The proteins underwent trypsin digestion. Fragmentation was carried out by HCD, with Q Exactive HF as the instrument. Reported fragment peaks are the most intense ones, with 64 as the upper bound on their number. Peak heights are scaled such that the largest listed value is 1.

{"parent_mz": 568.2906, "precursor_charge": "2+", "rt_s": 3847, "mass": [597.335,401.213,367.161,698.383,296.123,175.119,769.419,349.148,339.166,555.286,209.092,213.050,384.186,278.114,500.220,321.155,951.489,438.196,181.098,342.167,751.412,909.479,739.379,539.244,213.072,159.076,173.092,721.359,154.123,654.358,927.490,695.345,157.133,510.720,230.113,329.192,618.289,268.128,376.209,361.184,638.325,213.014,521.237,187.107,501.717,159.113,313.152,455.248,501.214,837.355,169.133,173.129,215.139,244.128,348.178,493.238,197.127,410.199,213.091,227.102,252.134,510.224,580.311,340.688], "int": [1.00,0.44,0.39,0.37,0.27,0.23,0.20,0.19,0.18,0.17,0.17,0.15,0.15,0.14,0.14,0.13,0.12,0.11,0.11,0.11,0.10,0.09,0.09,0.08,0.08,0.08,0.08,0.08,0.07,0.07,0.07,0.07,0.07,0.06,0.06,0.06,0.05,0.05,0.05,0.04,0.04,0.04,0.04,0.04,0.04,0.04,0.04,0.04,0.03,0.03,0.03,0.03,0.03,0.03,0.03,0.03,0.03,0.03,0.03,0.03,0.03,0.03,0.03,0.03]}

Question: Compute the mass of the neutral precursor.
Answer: Evaluating 2 × (m/z − 1.00728) gives 1134.567 Da.

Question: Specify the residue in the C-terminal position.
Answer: Arginine, i.e. R.

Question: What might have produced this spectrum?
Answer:
* [-17.0265]-QPSAATPVPER	99%

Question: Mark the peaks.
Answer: internal SA 159.076, internal PV-28 169.133, internal AT 173.092, y1 175.119, a2 181.098, internal PV 197.127, b2 209.092, internal PE 227.102, internal SAA 230.113, internal AAT 244.128, a3 268.128, b3-18 278.114, b3 296.123, a4 339.166, y6-18^2+ 340.688, b4-18 349.148, b4 367.161, y7-18^2+ 376.209, y3-17 384.186, y3 401.213, a5 410.199, b5 438.196, b6-18 521.237, b6 539.244, y5-17 580.311, y5 597.335, b7-18 618.289, y6 698.383, y7-18 751.412, y7 769.419, y9-18 909.479, y9 927.490

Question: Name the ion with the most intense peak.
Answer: m/z 597.335 is y5: the last 5 residues (PVPER), charge 1+.

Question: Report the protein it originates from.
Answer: Uncharacterized protein (CHLRE_24g755747v5, A0A2K3CN41), residues 1334 to 1344.